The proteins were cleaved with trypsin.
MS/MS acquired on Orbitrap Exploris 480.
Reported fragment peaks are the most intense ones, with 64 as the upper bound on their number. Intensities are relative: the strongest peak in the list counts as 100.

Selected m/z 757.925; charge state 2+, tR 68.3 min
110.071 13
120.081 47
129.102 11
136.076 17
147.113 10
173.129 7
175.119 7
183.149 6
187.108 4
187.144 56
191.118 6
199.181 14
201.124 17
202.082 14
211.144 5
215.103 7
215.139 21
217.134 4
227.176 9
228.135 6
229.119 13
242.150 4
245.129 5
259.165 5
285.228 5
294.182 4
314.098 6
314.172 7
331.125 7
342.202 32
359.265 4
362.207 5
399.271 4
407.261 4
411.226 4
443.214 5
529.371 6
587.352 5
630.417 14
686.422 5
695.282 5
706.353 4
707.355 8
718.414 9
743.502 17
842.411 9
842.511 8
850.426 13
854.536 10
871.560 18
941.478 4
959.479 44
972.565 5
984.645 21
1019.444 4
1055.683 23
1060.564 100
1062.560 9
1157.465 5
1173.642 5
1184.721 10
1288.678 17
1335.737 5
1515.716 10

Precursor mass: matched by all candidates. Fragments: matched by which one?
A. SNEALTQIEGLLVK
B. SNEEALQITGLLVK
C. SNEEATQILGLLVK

B, SNEEALQITGLLVK. Totals of matched b and y ions: 6 for A, 11 for B and 8 for C.

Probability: 0.99
Matched peaks: 147.11: y1, 359.27: y3, 529.37: y5, 630.42: y6, 743.50: y7, 871.56: y8, 984.65: y9, 1055.68: y10, 1184.72: y11, 202.08: b2, 331.13: b3, 129.10: y1-H2O, 854.54: y8-NH3, 314.10: b3-NH3, 314.17: internal EAL, 443.21: internal EEAL